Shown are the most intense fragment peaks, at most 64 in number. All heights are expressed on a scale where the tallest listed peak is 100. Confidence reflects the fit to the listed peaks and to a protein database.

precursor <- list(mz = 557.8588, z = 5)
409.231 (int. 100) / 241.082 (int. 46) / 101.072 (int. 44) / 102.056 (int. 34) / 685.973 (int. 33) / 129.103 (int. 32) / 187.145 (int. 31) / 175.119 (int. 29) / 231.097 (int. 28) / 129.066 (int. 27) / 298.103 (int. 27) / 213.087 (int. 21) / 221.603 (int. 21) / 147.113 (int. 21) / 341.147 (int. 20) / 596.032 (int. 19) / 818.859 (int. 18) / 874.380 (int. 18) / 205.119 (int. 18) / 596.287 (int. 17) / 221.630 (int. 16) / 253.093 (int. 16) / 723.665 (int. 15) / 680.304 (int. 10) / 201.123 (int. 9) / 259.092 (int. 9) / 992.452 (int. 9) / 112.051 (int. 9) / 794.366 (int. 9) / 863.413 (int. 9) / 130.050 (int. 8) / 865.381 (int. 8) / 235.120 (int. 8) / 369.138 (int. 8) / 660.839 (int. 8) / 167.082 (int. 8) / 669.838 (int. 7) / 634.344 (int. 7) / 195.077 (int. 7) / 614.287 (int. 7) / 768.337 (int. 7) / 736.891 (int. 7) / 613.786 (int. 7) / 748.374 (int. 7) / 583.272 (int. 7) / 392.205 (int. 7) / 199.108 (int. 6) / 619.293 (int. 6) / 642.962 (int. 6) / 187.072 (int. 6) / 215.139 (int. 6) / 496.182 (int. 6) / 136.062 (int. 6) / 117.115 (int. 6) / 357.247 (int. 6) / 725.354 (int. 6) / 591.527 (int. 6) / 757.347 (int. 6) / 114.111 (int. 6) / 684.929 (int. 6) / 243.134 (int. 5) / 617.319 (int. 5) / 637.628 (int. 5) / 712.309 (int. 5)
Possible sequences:
* EEGAQTLEEDRAQTPHEDGGPQPHR isolated at M+1 - fairly confident
Modifications: none
Theoretical neutral mass: 2783.2495 Da
Matched intensity: 59%
Taxon: Homo sapiens
Matched peaks:
mz,ion
175.119,y1
409.231,y3
205.119,y3 2+
634.344,y5
748.374,y7
863.413,y8
992.452,y9
613.786,y11 2+
642.962,y17 3+
685.973,y18 3+
723.665,y19 3+
757.347,y20 3+
259.092,b2
392.205,y3-NH3
617.319,y5-NH3
241.082,b2-H2O
298.103,b3-H2O
369.138,b4-H2O
712.309,b7-NH3
102.056,a1
231.097,a2
129.066,internal-GA
187.072,internal-EG
187.145,internal-TL-CO
199.108,internal-TP
215.139,internal-TL
235.120,internal-PH
243.134,internal-LE
101.072,Imm-Q
614.287,y11 2+ isotope

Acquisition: Organism of origin: Homo sapiens. The sample: material: kidney tissue; method: LC-MS/MS, Q Exactive HF. Proteins were digested with trypsin. Fragmentation was done with HCD.